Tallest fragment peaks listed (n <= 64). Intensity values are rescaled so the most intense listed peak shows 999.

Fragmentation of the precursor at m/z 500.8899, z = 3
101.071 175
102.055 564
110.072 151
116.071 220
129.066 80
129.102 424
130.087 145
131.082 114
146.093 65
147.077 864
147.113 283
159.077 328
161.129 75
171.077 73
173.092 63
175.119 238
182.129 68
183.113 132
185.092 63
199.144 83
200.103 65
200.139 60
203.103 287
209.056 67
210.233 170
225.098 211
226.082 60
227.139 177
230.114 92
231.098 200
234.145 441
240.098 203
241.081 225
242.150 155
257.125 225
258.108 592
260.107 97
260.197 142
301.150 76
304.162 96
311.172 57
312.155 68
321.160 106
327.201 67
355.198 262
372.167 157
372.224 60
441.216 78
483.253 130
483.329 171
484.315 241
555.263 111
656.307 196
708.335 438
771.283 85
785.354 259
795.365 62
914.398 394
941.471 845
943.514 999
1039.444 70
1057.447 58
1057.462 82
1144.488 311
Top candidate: no confident match
Measured neutral mass: 1499.648 Da

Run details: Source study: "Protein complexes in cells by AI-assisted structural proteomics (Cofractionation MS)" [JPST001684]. Sample organism: Bacillus subtilis subsp. subtilis str. 168. Recorded for this sample: strain: 168. Proteins were subjected to digestion with trypsin. Source instrument: Q Exactive.